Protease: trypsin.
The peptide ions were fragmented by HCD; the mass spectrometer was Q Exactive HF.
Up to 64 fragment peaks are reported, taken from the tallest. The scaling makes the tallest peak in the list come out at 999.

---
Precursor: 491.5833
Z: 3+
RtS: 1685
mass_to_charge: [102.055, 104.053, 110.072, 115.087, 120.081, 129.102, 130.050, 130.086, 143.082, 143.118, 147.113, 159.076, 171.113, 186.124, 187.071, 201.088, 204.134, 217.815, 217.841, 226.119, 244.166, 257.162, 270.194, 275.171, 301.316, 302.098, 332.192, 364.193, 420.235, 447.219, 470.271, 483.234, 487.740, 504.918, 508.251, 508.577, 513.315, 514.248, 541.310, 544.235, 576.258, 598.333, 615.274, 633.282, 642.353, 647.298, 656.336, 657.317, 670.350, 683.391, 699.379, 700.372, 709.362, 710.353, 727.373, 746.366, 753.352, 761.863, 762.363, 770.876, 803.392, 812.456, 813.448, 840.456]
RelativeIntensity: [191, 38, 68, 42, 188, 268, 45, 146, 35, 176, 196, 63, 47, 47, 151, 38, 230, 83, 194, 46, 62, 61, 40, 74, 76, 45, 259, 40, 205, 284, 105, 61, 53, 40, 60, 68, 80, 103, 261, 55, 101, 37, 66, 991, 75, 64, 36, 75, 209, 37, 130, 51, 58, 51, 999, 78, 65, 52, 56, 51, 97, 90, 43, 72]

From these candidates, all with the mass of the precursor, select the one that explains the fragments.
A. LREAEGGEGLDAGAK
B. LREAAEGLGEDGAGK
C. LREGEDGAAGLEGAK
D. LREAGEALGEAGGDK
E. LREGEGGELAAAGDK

LREAAEGLGEDGAGK, candidate B.

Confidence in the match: 0.99
Fragment annotation: {"102.06": "imm(E)", "115.09": "int AA-CO", "129.10": "y1-H2O", "130.09": "y1-NH3", "143.08": "int AA", "143.12": "int GL-CO", "147.11": "y1", "159.08": "int EG-CO", "171.11": "int GL", "186.12": "y2-H2O", "187.07": "int EG", "201.09": "int EA", "204.13": "y2", "257.16": "y3-H2O", "270.19": "b2", "275.17": "y3", "302.10": "int GED", "332.19": "y4", "364.19": "b7 2+", "447.22": "y5", "470.27": "b4", "513.32": "a5", "541.31": "b5", "576.26": "y6", "615.27": "y7-H2O", "633.28": "y7", "642.35": "a6", "670.35": "b6", "699.38": "a7", "709.36": "b7-H2O", "710.35": "b7-NH3", "727.37": "b7", "746.37": "y8", "803.39": "y9", "812.46": "a8", "840.46": "b8"}